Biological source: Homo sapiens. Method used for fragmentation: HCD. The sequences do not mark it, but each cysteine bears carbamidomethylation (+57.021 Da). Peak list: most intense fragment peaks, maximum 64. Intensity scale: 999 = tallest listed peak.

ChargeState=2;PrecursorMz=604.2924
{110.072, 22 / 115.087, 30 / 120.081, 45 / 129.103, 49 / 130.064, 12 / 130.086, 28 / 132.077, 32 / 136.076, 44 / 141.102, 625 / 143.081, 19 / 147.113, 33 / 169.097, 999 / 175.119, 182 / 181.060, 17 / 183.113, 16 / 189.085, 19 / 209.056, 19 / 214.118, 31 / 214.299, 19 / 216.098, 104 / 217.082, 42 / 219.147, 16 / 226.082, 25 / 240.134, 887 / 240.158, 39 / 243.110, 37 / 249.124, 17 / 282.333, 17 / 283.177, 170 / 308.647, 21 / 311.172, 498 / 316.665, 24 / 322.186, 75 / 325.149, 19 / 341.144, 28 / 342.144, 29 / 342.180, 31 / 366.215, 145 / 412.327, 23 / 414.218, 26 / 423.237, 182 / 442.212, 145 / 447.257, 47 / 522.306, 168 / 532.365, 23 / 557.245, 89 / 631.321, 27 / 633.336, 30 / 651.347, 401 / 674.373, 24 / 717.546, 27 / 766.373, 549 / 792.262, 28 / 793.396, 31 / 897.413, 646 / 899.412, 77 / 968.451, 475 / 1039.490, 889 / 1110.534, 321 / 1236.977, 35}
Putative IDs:
1) PAAAMDEVTFR, confident
Modifications: none
Chemical formula: C52H82N14O17S
Monoisotopic mass: 1206.5703 Da
Explained intensity: 86%
Backbone bonds with an ion: 10 of 10
From protein: Methyltransferase-like protein 22 (METTL22, Q9BUU2)
Location: 6-16
Species: Homo sapiens
Order not shown by the fragments: none
Ions assigned: 169.10 = b2 | 1039.49 = y9 | 240.13 = b3 | 897.41 = y7 | 141.10 = a2 | 766.37 = y6 | 311.17 = b4 | 968.45 = y8 | 651.35 = y5 | 1110.53 = y10 | 175.12 = y1 | 423.24 = y3 | 283.18 = a4 | 522.31 = y4 | 442.21 = b5 | 557.25 = b6 | 322.19 = y2 | 120.08 = F immonium | 214.12 = internal-AAA | 633.34 = y5-H2O | 115.09 = internal-AA-CO | 414.22 = a5 | 143.08 = internal-AA | 249.12 = internal-TF